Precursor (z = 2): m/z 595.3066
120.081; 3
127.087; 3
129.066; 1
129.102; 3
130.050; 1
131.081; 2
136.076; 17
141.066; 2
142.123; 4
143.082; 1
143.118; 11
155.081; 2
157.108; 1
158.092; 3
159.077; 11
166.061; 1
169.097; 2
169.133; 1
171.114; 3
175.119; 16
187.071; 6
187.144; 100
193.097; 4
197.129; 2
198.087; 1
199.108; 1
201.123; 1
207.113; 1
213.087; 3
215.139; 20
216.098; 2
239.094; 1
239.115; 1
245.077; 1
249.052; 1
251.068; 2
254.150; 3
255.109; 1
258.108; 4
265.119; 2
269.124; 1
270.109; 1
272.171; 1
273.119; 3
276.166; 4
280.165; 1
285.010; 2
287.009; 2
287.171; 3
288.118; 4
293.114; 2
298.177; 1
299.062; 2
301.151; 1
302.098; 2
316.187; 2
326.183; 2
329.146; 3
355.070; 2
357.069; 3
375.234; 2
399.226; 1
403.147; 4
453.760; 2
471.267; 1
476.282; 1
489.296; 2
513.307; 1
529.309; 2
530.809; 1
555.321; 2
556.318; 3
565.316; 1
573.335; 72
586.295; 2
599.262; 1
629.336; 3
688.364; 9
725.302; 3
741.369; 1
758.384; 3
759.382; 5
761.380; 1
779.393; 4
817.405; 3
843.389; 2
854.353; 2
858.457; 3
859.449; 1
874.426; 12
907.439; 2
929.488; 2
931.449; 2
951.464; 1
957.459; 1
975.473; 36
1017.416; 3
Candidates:
* TITGEDPTVTR | 99%
Modifications: none | Calculated mass: 1188.5986 Da | Intensity explained: 69% | Bond coverage: 9 of 10 | Protein match: ubiquitinyl hydrolase 1 (PTSG_07883, F2UGL5) | Protein positions: 578-588
Peaks accounted for:
a2+	187.144
y5+	573.335
y9+	975.473
b2+	215.139
y1+	175.119
y8+	874.426
int(TG)	159.077
y6+	688.364
int(GE)	187.071
y2+	276.166
int(TGED)	403.147
int(TGE)	288.118
y5++	287.171
y7+	817.405
int(PT-CO)	171.114
int(DP)	213.087
y1-NH3+	158.092
int(TG-H2O)	141.066
int(TG-CO)	131.081
int(GED)	302.098
y5-H2O+	555.321
b3+	316.187
b2-H2O+	197.129
precursor-H2O++	586.295
y3+	375.234
y9-H2O+	957.459
b3-H2O+	298.177
int(ED)	245.077
y4+	476.282
int(PT)	199.108
int(TV)	201.123
int(PTVT)	399.226
int(TGE-H2O)	270.109
y1-H2O+	157.108
b6-H2O+	599.262

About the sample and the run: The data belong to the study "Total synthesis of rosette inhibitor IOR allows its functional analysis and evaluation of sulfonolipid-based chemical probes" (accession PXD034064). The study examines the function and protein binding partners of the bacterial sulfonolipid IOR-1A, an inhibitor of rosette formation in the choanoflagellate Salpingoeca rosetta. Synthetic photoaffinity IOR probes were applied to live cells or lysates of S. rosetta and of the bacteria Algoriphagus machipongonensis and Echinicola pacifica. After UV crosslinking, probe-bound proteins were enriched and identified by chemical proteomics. The digestion used trypsin.